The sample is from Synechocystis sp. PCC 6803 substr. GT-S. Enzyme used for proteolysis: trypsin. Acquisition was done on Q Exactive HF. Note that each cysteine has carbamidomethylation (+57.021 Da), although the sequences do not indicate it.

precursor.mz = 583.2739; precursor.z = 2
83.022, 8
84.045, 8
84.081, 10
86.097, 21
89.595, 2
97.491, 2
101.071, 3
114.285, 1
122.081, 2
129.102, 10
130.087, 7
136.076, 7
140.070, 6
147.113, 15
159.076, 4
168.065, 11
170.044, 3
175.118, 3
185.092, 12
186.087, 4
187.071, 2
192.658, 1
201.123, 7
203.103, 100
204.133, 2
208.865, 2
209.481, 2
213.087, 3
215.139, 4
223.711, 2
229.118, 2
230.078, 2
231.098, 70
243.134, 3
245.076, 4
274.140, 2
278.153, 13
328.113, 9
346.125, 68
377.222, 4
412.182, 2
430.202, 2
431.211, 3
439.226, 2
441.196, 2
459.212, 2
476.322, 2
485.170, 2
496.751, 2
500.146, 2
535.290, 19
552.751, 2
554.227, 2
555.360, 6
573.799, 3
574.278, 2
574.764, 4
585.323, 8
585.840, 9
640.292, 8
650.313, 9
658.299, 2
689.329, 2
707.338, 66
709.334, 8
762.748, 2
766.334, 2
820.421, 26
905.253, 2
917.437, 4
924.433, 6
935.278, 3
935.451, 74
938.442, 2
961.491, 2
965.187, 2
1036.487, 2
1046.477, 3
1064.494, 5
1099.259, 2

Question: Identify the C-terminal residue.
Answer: K = lysine.

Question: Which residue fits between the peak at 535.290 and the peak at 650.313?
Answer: Delta = 115.023; match: aspartate (D) (residue mass 115.027).

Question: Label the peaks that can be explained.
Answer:
ion	m/z
E-H2O immonium	84.045
K-NH3 immonium	84.081
L/I immonium	86.097
y1-H2O	129.102
y1-NH3	130.087
y1	147.113
int GT	159.076
int TV	201.123
a2	203.103
b2-H2O	213.087
int DL	229.118
int GDG	230.078
b2	231.098
int ED	245.076
y2	278.153
b3-H2O	328.113
b3	346.125
y3	377.222
a4	431.211
b4-H2O	441.196
b4	459.212
y5	535.290
p-NH3(2+)	574.764
y6	650.313
y7-H2O	689.329
y7	707.338
y8	820.421
y9-H2O	917.437
y9	935.451
y10-H2O	1046.477
y10	1064.494

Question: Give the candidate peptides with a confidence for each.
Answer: TEDLGDGTVMK
How sure: firm, 99%

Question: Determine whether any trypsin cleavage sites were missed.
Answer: Zero.

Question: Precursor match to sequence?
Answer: Error 0.0 ppm vs. calculated m/z 583.2739.